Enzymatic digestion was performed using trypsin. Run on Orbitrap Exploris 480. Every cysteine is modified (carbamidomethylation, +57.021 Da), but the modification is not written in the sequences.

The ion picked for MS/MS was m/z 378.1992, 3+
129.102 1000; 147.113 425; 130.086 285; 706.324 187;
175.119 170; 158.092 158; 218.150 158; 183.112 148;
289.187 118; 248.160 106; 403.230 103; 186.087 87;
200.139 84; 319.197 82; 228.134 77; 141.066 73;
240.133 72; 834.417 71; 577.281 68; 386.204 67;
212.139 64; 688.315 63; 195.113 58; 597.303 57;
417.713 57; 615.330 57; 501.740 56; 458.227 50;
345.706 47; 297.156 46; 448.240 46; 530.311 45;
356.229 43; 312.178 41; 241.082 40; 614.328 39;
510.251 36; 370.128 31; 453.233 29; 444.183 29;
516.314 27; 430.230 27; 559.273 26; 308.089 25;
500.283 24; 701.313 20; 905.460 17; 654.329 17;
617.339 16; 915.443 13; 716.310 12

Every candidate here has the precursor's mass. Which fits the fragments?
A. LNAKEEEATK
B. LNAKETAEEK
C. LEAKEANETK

A: LNAKEEEATK. Compare the matched b and y ions: 12 for A, 9 for B and 3 for C.

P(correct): 0.99
Ions assigned:
y1-H2O: 129.102
y1: 147.113
y1-NH3: 130.086
y6: 706.324
y2: 248.160
a2: 200.139
y3: 319.197
b2: 228.134
y7: 834.417
y5: 577.281
y6-H2O: 688.315
y7 2+: 417.713
y9-NH3 2+: 501.740
int(AKEE): 458.227
y4: 448.240
y9 2+: 510.251
y8 2+: 453.233
y4-H2O: 430.230
y5-H2O: 559.273
y8: 905.460
Probable co-eluting peptide: KVQSGNINAAK/3 at m/z 377.22, with y2 218.150, y3 289.187, b3 356.229, y4 403.230, b5 500.283, y5 516.314, b6 614.328